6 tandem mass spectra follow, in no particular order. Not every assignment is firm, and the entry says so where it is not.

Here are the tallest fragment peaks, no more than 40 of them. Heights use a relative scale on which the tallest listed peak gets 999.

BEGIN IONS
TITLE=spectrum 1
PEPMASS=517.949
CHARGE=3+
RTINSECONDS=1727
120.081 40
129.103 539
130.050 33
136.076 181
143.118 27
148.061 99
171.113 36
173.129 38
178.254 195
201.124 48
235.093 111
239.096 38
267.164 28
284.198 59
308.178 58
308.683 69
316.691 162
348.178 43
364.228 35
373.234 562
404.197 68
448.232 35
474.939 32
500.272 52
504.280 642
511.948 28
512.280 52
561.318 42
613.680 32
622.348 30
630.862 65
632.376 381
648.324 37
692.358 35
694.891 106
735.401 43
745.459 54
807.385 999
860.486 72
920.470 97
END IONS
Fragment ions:
y_1: 148.061
y_4: 504.280
y_5: 632.376
y_5(2+): 316.691
y_6: 745.459
y_6(2+): 373.234
y_7: 860.486
y_10(2+): 630.862
y_11(2+): 694.891
b_3: 448.232
b_4: 561.318
b_5: 692.358
b_6: 807.385
b_6(2+): 404.197
b_7: 920.470
y_1-H2O: 130.050
y_5-NH3(2+): 308.178
y_6-H2O(2+): 364.228
y_10-NH3(2+): 622.348
p-H2O(3+): 511.948
p-NH3(3+): 512.280
imm. Y: 136.076
Putative peptide: YQRLMDIKSRLE [0.99]
Molecular formula: C67H114N20O20S
Share of listed intensity explained: 72%

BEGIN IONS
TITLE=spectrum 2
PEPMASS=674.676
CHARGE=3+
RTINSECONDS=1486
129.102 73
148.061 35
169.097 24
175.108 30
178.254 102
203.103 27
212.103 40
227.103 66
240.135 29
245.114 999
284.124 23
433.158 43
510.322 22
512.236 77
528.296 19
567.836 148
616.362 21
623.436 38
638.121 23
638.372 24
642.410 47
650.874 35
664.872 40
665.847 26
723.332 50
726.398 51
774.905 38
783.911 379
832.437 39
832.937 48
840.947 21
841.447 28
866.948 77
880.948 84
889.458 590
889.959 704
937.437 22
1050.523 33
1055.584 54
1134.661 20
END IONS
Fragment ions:
y_1: 148.061
y_2: 245.114
b_2: 203.103
b_4: 433.158
b_9: 1055.584
b_9(2+): 528.296
b_13(2+): 726.398
b_14(2+): 783.911
b_15(2+): 832.437
b_16(2+): 889.458
y_2-H2O: 227.103
b_14-H2O(2+): 774.905
b_16-NH3(2+): 880.948
a_2: 175.108
PN internal: 212.103
PGE internal: 284.124
PGEID internal: 512.236
PRKLK internal: 623.436
b_15(2+) iso1: 832.937
b_16(2+) iso1: 889.959
Putative peptide: TTDDPRKLKPGEIDPNPE [0.90]
Molecular formula: C86H140N24O32
Share of listed intensity explained: 80%

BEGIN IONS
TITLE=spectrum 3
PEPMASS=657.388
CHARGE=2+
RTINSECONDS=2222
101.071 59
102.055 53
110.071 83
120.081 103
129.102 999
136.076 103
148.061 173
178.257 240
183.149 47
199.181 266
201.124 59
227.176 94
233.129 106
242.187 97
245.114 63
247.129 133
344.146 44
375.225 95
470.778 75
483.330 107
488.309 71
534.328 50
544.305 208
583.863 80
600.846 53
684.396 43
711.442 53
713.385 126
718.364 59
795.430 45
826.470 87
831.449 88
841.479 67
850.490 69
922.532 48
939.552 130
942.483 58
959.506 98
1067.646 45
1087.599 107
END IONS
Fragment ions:
y_1: 148.061
y_2: 247.129
y_3: 375.225
y_4: 488.309
y_6: 718.364
y_7: 831.449
y_8: 959.506
y_9: 1087.599
y_9(2+): 544.305
y_10(2+): 600.846
b_2: 227.176
b_4: 483.330
b_6: 711.442
b_7: 826.470
b_8: 939.552
b_9: 1067.646
b_9(2+): 534.328
b_10(2+): 583.863
y_8-NH3: 942.483
b_8-NH3: 922.532
a_2: 199.181
LK internal: 242.187
LDD internal: 344.146
imm. Q: 101.071
imm. E: 102.055
Putative peptide: LLKQLDDLKVE [0.99]
Molecular formula: C59H104N14O19
Share of listed intensity explained: 51%

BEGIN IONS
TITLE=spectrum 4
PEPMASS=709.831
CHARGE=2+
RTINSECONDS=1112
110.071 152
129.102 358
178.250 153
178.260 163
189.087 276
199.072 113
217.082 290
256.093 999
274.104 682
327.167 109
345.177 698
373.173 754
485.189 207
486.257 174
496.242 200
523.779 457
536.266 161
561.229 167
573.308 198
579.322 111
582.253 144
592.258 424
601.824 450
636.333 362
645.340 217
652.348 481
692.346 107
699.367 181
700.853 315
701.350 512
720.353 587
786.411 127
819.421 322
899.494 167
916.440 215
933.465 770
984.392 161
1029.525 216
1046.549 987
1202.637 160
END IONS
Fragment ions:
y_5: 582.253
y_9: 984.392
y_10(2+): 561.229
b_6: 579.322
b_10(2+): 536.266
imm. H: 110.071
Putative peptide: IALHSGEEPHAEE [0.90]
Molecular formula: C60H91N17O23
Share of listed intensity explained: 7%

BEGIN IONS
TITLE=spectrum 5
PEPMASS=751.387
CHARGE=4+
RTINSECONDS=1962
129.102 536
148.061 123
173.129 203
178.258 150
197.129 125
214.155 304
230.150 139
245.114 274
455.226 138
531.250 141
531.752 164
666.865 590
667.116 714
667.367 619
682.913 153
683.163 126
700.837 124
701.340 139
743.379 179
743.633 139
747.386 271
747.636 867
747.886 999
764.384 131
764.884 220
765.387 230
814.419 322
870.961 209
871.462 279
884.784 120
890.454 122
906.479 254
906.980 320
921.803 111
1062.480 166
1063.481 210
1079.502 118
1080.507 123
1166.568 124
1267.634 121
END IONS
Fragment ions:
y_1: 148.061
y_4: 455.226
y_13(2+): 764.384
b_10: 1079.502
b_10-NH3: 1062.480
b_10-H2O(2+): 531.250
a_2: 214.155
b_10-H2O(2+) iso1: 531.752
y_13(2+) iso1: 764.884
y_13(2+) iso2: 765.387
b_10-NH3 iso1: 1063.481
b_10 iso1: 1080.507
Putative peptide: QITKYSGEGDLAIVKFSPNEQNKHIGE [0.60]; alternatively another sequence or form [0.40]

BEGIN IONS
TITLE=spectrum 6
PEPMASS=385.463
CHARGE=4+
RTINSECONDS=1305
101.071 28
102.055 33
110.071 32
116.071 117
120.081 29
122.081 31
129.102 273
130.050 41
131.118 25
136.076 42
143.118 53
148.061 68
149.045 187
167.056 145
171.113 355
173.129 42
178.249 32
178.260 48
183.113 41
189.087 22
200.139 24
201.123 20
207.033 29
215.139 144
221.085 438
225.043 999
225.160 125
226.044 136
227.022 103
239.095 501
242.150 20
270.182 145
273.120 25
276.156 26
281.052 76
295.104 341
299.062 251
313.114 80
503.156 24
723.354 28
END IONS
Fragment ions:
y_1: 148.061
y_2: 276.156
b_2: 242.150
y_1-H2O: 130.050
imm. Q: 101.071
imm. E: 102.055
imm. H: 110.071
Putative peptide: LQVTVGRHGDSLKE [0.60]; alternatively another sequence or form [0.40]

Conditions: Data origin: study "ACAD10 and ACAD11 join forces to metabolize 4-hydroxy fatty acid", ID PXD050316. Species sampled: Homo sapiens. The study examines how ACAD10 and ACAD11 metabolize 4-hydroxy fatty acids and how ACAD10 is internally cleaved during maturation. This dataset contains proteomic analysis of HA-tagged ACAD10 pulled down from HepG2 cells, used to map the internal cleavage site of ACAD10 by searching with trypsin or GluC (semi-specific) digestion settings. Experimental condition: material: cell lysate affinity pull-down; extract: anti-HA pull-down. The proteins had been digested by Glu-C. Spectra from Orbitrap Fusion Lumos, fragmentation method HCD.